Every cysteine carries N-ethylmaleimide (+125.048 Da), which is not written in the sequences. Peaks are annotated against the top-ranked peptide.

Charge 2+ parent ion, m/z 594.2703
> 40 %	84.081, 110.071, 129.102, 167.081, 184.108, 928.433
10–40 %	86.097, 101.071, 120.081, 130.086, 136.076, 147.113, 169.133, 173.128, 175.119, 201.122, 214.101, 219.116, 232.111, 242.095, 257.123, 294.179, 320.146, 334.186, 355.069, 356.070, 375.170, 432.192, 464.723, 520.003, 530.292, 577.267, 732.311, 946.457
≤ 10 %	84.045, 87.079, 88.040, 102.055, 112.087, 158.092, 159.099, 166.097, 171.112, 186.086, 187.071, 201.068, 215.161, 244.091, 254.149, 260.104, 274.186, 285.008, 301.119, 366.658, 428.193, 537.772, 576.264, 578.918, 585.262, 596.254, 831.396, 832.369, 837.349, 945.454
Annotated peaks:
| m/z | ion |
|---|---|
| 147.11 | y1 +K |
| 375.17 | y2 +C |
| 432.19 | y3 +G |
| 732.31 | y5 +HY |
| 366.66 | y5++ |
| 831.40 | y6 +V |
| 928.43 | y7 +P |
| 464.72 | y7++ |
| 260.10 | b2 +QM |
| 129.10 | y1-H2O |
| 130.09 | y1-NH3 |
| 242.10 | b2-H2O |
| 576.26 | b5-NH3 |
| 101.07 | a1 |
| 232.11 | a2 |
| 585.26 | precursor-H2O++ |
| 334.19 | internal PVH |
| 84.05 | immonium Q-NH3 |
| 84.08 | immonium K-NH3 |
| 110.07 | immonium H |
| 136.08 | immonium Y |
Call: QMPVHYGCK
Estimated confidence: almost certain
Modified residues: only the fixed ones | Precursor error: -0.2 ppm | Share of listed intensity explained: 46% | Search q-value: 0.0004 | Taxon: Rattus norvegicus | Precursor neutral mass: 1186.526 Da

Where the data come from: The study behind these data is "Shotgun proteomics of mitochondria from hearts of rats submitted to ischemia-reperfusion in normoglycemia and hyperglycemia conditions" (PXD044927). This sample is of Rattus norvegicus origin. Mitochondria isolated from perfused hearts; proteins briefly run into SDS-PAGE, single band excised, trypsin digested; label-free LC-MS/MS on Q Exactive HF. Experimental condition: material: cardiac mitochondria; treatment: ex vivo ischemia-reperfusion; medium: hyperglycemic Krebs-Henseleit buffer. Digestion protease: trypsin. Run on Q Exactive HF.